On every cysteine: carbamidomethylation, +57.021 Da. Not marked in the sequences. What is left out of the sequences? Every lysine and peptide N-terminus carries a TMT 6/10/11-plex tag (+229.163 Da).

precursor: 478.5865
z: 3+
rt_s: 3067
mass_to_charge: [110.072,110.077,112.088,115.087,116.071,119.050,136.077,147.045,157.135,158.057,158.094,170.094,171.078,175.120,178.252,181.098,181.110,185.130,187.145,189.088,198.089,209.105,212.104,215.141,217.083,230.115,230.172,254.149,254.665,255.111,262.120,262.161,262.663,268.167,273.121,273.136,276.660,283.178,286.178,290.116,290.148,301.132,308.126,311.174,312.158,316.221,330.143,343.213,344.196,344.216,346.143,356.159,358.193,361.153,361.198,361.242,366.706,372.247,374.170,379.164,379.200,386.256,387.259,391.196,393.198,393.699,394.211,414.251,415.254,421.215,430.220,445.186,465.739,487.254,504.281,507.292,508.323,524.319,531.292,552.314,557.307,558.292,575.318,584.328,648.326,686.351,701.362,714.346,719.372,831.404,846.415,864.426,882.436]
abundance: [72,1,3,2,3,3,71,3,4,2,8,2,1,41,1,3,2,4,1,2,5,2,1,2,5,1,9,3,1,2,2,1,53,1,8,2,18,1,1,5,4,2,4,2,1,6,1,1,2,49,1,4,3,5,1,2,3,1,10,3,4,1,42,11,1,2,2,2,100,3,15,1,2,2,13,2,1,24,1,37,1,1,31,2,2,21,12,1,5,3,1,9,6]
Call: no reliable match
Observed mass: 1432.738 Da

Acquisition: The specimen is from Desulfitobacterium hafniense DCB-2. Recorded for this sample: strain: DCB-2; material: cells; extract: OFF-Gel peptide fraction; fraction: 09. Peptides were generated by digestion with trypsin. Peptides were fragmented with HCD and the spectra were recorded on Orbitrap Fusion Lumos.